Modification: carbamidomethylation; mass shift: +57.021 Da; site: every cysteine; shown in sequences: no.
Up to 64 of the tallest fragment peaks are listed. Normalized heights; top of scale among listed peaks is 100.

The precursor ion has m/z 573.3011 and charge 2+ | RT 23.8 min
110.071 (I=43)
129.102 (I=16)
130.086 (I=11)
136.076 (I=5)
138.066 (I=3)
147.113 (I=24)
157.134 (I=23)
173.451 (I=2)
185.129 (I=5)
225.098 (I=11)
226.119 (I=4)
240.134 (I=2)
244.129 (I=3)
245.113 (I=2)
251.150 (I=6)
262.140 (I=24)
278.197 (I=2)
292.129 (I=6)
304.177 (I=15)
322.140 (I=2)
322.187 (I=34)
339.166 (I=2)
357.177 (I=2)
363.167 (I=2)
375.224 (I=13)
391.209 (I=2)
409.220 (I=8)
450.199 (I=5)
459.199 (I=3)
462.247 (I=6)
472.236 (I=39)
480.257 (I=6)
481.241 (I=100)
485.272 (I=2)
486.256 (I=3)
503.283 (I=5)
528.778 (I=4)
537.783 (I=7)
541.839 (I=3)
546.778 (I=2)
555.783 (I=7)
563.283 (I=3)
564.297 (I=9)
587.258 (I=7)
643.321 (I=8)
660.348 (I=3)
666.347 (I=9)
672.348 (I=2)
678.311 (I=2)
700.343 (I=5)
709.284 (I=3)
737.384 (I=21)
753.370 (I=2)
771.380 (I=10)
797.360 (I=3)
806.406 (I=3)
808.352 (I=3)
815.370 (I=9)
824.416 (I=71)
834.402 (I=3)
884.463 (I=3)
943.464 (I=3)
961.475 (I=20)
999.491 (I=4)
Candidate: ALHSAYQLDK
Reliability: 0.99
Next best: none
Modifications: none
Elemental formula: C51H80N14O16
Precursor error: -0.0 ppm
Intensity explained: 89%
Bond coverage: 9 of 9
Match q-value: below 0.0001
Peak assignments:
481.241 → y8^2
824.416 → y7
110.071 → imm H
472.236 → y8-H2O^2
322.187 → b3
262.140 → y2
147.113 → y1
157.134 → a2
737.384 → y6
961.475 → y8
129.102 → y1-H2O
304.177 → b3-H2O
375.224 → y3
225.098 → int HS
130.086 → y1-NH3
771.380 → b7
666.347 → y5
564.297 → precursor-H2O^2
643.321 → b6
409.220 → b4
537.783 → y9^2
251.150 → int LH
462.247 → b5-H2O
292.129 → int YQ
480.257 → b5
503.283 → y4
450.199 → int SAYQ
185.129 → b2
136.076 → imm Y
999.491 → b9
528.778 → y9-H2O^2
486.256 → y4-NH3
244.129 → y2-H2O
884.463 → b8
806.406 → y7-H2O
943.464 → y8-H2O
459.199 → int HSAY
363.167 → int AYQ
391.209 → b4-H2O
485.272 → y4-H2O
357.177 → int QLD
322.140 → int SAY
753.370 → b7-H2O
245.113 → y2-NH3

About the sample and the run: Organisms in this study: Sulfurospirillum multivorans and Sulfurospirillum cavolei NBRC 109482. Sample details: material: cells; extract: crude extract, short SDS gel cleanup. The peptides result from digestion with trypsin. The measurements used Orbitrap Fusion as the mass spectrometer and HCD for fragmentation.